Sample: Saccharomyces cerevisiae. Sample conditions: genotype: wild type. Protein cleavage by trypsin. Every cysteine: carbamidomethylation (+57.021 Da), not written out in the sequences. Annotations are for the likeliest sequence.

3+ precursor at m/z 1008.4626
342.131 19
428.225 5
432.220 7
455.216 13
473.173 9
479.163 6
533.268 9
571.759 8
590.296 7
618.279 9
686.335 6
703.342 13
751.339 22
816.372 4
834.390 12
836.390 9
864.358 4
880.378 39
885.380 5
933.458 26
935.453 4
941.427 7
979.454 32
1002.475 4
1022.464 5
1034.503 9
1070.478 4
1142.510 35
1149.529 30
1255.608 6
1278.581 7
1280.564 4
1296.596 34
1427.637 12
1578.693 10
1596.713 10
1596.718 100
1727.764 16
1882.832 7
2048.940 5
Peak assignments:
y4 432.22
y5 +T 533.27
y6 +W[Dioxidation] 751.34
y7 +E 880.38
y8 +V 979.45
y9 +Y 1142.51
y9^2 571.76
y10 +I 1255.61
y13 +PED 1596.72
y14 +M 1727.76
b6 703.34
b7 +M 834.39
b8 +V 933.46
b9 +T 1034.50
b10 +D 1149.53
b11 +F 1296.60
b12 +M 1427.64
y13-H2O 1578.69
b7-H2O 816.37
b11-H2O 1278.58
int PED 342.13
int PEDI 455.22
int MPED 473.17
int PEDIY 618.28
Assignment: QVTLTCMVTDFMPEDIYVEW[Dioxidation]TNNGK, probability 90%
Modified residues: dioxidation on W20
Precursor mass error: +8.6 ppm
Bonds covered: 14 of 24
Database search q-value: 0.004
Precursor neutral mass: 3022.366 Da
Residues whose order the peaks leave open: Q1-C6, P13-D15, N22-K25